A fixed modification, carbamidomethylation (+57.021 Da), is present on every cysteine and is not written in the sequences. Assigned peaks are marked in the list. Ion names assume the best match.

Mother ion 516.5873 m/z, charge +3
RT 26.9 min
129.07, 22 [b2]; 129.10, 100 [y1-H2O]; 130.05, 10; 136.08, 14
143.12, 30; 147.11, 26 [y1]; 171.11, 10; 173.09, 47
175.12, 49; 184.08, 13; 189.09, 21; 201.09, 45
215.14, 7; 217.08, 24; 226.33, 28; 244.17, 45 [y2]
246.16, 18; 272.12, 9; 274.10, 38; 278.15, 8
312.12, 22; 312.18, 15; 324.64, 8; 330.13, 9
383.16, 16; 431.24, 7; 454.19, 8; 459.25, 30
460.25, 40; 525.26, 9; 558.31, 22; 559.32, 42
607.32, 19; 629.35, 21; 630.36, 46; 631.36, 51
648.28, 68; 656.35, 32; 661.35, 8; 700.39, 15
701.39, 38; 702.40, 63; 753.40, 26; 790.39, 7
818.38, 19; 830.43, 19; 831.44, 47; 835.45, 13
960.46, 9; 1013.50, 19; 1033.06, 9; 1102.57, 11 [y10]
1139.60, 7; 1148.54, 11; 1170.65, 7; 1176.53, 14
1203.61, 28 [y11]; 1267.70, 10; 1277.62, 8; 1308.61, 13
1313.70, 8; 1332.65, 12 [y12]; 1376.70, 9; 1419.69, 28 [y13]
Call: GASETGVRVECSAPK 90%
Monoisotopic mass: 1546.7410 Da | Share of listed intensity explained: 18% | Bond coverage: 6 of 14 | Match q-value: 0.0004 | Source protein: G protein-regulated inducer of neurite outgrowth 1 (Gprin1, A0A8I6AJM0) | Residues: 140-154 | Species: Rattus norvegicus | Residues the ladder does not order: G1-A2, G6-A13
Another precursor seems to contribute: EAEAAVFHR (2+, m/z 515.26): y1 175.12, b2 201.09, y2 312.18, b3 330.13, y3 459.25, y4 558.31, y5 629.35, y6 700.39

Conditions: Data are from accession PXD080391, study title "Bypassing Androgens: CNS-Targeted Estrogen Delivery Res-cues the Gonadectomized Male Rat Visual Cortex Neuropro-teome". This sample is of Rattus norvegicus origin. Conditions of this sample: strain: Brown Norway; material: visual cortex. Protein cleavage by trypsin. The mass spectrometer used for acquisition was Orbitrap Exploris 480.